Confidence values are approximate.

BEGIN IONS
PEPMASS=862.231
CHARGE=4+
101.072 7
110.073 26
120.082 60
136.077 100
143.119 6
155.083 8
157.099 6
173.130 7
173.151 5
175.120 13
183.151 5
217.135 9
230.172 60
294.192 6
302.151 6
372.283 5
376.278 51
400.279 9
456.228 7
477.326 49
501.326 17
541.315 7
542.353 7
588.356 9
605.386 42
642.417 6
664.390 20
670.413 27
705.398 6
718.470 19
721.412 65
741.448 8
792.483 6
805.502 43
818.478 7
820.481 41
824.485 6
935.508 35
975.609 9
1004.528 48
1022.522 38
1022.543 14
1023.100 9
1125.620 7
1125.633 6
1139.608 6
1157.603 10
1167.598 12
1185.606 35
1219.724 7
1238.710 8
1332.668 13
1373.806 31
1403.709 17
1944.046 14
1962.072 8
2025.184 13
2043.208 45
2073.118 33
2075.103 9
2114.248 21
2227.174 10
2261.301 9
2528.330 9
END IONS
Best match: (tmt)-GLTYGVDSYFAPSK(tmt)QPGPFGISLQTK(tmt) - 99%
Mods: a TMT 6/10/11-plex tag on the N-terminus, a TMT 6/10/11-plex tag on K14 and a TMT 6/10/11-plex tag on K26 | Chemical formula: C152[13C]12H252N33[15N]3O44 | Calculated monoisotopic mass: 3444.8902 Da | Share of listed intensity explained: 83% | Backbone bonds with an ion: 19 of 25 | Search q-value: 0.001 | Source protein: Insulinase family protein (H16_A0365, Q0KEQ5) | Residues the ladder does not order: G1-L2, P12-Q15, P16-G17, P18-F19
Matched peaks:
* 101.072 = imm(Q)
* 120.082 = imm(F)
* 136.077 = imm(Y)
* 155.083 = internal PG
* 157.099 = internal GV
* 230.172 = intact tag
* 294.192 = y3-H2O^2+
* 302.151 = internal GPF
* 372.283 = a2
* 376.278 = y1
* 400.279 = b2
* 456.228 = internal PGPFG
* 477.326 = y2
* 501.326 = b3
* 542.353 = internal PSK(tmt)
* 588.356 = y3-NH3
* 605.386 = y3
* 664.390 = b4
* 670.413 = internal PSK(tmt)Q
* 718.470 = y4
* 721.412 = b5
* 792.483 = a6
* 805.502 = y5
* 820.481 = b6
* 824.485 = internal PSK(tmt)QPG
* 935.508 = b7
* 975.609 = y7
* 1004.528 = b8-H2O
* 1022.543 = b8
* 1157.603 = a9
* 1167.598 = b9-H2O
* 1185.606 = b9
* 1219.724 = y9
* 1332.668 = b10
* 1373.806 = y11
* 1403.709 = b11
* 2025.184 = y15-H2O
* 2043.208 = y15
* 2073.118 = b15
* 2114.248 = y16
* 2227.174 = b17
* 2261.301 = y17
* 2528.330 = b20

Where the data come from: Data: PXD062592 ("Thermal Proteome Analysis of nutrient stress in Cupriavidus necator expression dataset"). The specimen is from Cupriavidus necator H16. Sample details: strain: H16; material: cells. Digestion: trypsin. Instrument for these spectra: Q Exactive. The software merged each recognised isotope cluster into one peak at charge 1.